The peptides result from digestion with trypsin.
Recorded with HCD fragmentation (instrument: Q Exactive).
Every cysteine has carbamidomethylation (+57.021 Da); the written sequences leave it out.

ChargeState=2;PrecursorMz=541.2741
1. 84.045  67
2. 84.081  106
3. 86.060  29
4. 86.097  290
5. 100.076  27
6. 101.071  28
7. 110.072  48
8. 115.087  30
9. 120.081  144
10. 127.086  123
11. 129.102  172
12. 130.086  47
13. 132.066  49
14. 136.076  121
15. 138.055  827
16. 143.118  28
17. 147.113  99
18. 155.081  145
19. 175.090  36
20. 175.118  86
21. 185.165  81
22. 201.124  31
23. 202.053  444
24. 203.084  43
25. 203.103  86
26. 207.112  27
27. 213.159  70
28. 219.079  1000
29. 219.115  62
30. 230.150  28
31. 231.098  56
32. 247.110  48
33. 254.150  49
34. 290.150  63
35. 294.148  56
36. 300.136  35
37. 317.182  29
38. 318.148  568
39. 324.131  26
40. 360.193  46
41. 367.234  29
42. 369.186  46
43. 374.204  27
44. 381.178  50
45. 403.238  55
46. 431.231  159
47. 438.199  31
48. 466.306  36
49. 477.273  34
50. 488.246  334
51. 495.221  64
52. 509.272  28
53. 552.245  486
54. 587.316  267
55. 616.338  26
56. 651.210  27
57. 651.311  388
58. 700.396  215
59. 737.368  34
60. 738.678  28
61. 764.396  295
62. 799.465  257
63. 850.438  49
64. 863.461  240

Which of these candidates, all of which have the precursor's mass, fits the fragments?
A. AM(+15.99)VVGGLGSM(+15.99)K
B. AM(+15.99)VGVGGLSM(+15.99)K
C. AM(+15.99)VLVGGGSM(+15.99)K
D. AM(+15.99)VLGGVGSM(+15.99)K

AM(+15.99)VLVGGGSM(+15.99)K, listed as C. Matched fragment ions of the b and y series: 8 for A, 7 for B, 13 for C and 11 for D.

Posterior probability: 0.99
Peaks accounted for:
imm. K-17 84.081
imm. L/I 86.097
y1-18 129.102
y1-17 130.086
y1 147.113
b2-64 155.081
internal VL-28 185.165
internal VL 213.159
b2 219.079
internal M(+15.99)V-28 219.115
y2-64 230.150
internal M(+15.99)V 247.110
b3-64 254.150
a3 290.150
y2 294.148
b3-18 300.136
y3-64 317.182
b3 318.148
internal M(+15.99)VL 360.193
b4-64 367.234
y4-64 374.204
y3 381.178
a4 403.238
b4 431.231
y4 438.199
y6-64 488.246
y5 495.221
prec-64^2+ 509.272
y6 552.245
b6 587.316
y7 651.311
y8-64 700.396
y8 764.396
y9-64 799.465
y9 863.461